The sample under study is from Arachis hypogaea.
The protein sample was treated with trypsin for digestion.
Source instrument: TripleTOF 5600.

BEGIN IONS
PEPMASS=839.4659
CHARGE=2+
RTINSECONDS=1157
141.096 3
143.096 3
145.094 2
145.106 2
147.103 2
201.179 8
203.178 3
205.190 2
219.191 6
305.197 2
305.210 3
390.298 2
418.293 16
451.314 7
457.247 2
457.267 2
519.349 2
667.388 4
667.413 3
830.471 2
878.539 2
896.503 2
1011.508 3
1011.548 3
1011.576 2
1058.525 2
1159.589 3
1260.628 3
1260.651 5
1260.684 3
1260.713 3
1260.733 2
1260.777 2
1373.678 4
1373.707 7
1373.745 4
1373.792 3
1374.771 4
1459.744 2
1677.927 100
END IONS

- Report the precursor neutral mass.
  Neutral mass: 1676.917 Da; formula: (m/z − 1.00728) × 2.

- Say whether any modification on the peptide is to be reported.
  Yes. The peptide carries the following: an iTRAQ 8-plex tag on the N-terminus and an iTRAQ 8-plex tag on K9.

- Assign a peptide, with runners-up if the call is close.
  [iTRAQ8plex]-LTTFEDSEK[iTRAQ8plex]
Probability correct: 99%

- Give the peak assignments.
  451.31 y1, 667.39 y3, 1058.53 y6, 1159.59 y7, 1260.63 y8, 418.29 b1, 519.35 b2, 896.50 b5, 1011.55 b6, 390.30 a1, 830.47 prec-H2O^2+, 305.21 tag ion

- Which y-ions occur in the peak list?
  y1, y3, y6, y7 and y8.

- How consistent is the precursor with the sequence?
  Theoretical m/z = 839.4614, thus error = +5.4 ppm.

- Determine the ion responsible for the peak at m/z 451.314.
  m/z 451.314 is labelled y1, which refers to the last residue (K), charge 1+.